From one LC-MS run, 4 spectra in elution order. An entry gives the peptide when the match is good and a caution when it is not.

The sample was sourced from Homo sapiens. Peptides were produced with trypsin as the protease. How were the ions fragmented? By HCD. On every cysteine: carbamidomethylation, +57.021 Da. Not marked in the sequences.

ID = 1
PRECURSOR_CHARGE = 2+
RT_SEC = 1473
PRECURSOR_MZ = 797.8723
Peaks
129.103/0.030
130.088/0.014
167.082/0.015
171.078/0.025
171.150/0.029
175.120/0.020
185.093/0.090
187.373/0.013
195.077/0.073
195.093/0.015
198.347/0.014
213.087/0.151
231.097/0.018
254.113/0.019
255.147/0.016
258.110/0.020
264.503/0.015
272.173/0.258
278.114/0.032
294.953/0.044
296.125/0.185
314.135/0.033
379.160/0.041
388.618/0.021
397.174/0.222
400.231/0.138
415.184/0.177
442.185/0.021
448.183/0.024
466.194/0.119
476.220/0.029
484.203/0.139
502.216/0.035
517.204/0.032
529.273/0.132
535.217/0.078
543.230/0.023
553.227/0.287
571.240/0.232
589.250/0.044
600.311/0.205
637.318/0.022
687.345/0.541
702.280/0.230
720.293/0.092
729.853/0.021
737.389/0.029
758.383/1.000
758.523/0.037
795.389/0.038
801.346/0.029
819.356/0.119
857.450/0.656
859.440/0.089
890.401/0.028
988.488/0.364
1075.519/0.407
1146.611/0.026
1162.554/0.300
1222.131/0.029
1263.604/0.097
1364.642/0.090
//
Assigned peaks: 758.38 [y7], 857.45 [y8], 687.35 [y6], 1075.52 [y10], 988.49 [y9], 1162.55 [y11], 272.17 [y2], 600.31 [y5], 415.18 [b4-H2O], 213.09 [b2-H2O], 400.23 [y3], 529.27 [y4], 819.36 [b8-H2O], 1263.60 [y12], 720.29 [b7-H2O], 1364.64 [y13], 589.25 [b6-H2O], 502.22 [b5-H2O], 314.14 [b3-H2O], 890.40 [b9-H2O], 175.12 [y1], 258.11 [internal-EQ], 231.10 [b2], 255.15 [y2-NH3]
Shortlist:
1) [Acetyl]-TSTTSSMVASAEQPR 99%

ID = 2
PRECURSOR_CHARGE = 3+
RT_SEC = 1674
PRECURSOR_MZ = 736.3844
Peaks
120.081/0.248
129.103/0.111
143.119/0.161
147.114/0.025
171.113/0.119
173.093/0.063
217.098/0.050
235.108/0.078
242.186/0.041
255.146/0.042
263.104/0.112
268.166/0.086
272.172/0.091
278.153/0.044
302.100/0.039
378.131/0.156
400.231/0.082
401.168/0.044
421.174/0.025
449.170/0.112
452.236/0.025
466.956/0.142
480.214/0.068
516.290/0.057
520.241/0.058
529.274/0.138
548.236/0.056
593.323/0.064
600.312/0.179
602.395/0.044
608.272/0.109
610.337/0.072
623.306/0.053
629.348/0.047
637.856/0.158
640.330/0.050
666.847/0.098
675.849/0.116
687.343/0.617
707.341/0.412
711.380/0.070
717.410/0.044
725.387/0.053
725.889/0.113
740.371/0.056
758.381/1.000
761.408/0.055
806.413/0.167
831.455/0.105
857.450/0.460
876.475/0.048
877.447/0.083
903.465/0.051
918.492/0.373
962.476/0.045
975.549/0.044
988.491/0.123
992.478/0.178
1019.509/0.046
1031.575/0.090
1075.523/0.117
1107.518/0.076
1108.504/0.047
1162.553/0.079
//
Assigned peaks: 758.38 [y7], 687.34 [y6], 857.45 [y8], 600.31 [y5], 143.12 [a2], 529.27 [y4], 988.49 [y9], 171.11 [b2], 1075.52 [y10], 675.85 [b13^2], 666.85 [b13-H2O^2], 272.17 [y2], 400.23 [y3], 1162.55 [y11], 610.34 [b12^2], 740.37 [y7-H2O], 623.31 [y12-H2O^2], 725.39 [b14^2], 962.48 [y18^2], 255.15 [y2-NH3], 242.19 [internal-LK]
Shortlist:
1) GILKN[Deamidated]KTSTTSSMVASAEQPR 99%

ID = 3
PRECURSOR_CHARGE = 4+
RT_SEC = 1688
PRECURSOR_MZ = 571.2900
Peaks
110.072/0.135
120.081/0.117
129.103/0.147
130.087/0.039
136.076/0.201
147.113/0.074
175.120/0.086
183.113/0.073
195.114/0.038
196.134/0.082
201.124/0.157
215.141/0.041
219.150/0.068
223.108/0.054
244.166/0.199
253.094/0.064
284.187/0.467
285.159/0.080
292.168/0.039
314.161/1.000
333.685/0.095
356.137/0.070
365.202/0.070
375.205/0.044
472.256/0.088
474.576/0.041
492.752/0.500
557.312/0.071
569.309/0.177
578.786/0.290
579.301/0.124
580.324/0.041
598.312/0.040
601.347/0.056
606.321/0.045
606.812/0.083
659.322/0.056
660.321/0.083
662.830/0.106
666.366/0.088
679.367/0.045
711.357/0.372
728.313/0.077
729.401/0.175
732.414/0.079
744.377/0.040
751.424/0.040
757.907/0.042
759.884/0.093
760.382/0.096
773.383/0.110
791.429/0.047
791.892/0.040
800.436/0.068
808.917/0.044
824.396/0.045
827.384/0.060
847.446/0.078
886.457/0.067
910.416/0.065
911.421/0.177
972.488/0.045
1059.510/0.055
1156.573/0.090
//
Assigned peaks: 711.36 [y14^2], 578.79 [y11^2], 569.31 [b5], 729.40 [y6], 120.08 [immonium F], 662.83 [y13^2], 760.38 [y15^2 iso1], 759.88 [y15^2], 1156.57 [y11], 472.26 [b4], 666.37 [b6], 175.12 [y1], 557.31 [internal-PPPPPA], 365.20 [y6^2], 800.44 [y7], 219.15 [a2], 1059.51 [y10], 972.49 [y9], 375.21 [b3], 474.58 [y14^3], 292.17 [internal-PPP]
Shortlist:
1) VFQPPPPPPPAPSGDAPAEKER as its M+1 isotope 90%

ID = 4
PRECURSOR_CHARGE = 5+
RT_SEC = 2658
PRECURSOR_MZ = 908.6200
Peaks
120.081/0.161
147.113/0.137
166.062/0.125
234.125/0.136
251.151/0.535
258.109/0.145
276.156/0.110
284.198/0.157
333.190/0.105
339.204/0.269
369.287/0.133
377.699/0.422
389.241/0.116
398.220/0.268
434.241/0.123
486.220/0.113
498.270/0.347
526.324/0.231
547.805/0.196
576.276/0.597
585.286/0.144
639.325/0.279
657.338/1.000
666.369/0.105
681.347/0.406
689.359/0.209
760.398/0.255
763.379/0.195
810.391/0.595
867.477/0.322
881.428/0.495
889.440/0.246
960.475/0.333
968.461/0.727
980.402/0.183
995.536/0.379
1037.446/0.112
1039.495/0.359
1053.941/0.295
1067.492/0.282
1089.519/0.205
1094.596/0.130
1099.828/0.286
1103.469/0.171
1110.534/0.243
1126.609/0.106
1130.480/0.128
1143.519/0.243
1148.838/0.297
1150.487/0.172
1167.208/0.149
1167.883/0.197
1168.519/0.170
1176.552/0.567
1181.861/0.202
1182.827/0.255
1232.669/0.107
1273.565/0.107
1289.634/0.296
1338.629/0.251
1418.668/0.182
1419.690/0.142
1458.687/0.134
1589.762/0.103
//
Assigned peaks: 657.34 [b6], 968.46 [y8], 810.39 [y6], 251.15 [b2], 881.43 [y7], 377.70 [b7^2], 681.35 [y5], 995.54 [b9], 1039.50 [y9], 498.27 [b9^2], 867.48 [b8], 639.33 [b6-H2O], 339.20 [internal-PIQ], 398.22 [b3], 1338.63 [y12], 1110.53 [y10], 547.81 [b10^2], 120.08 [immonium F], 147.11 [y1], 234.13 [b4-H2O^2], 1094.60 [b10], 434.24 [b8^2], 389.24 [y3], 1037.45 [y26^3], 276.16 [y2]
Shortlist:
1) IHFSTAPIQVFSTYSNEDYDRRN[Deamidated]EDVDPMAASAEYELEK 35%
2) IHFSTAPIQVFSTYSN[Deamidated]EDYDRRNEDVDPMAASAEYELEK 35%
3) IHFSTAPIQVFSTYSNEDYDRRNEDVDPMAASAEYELEK as its M+1 isotope 20%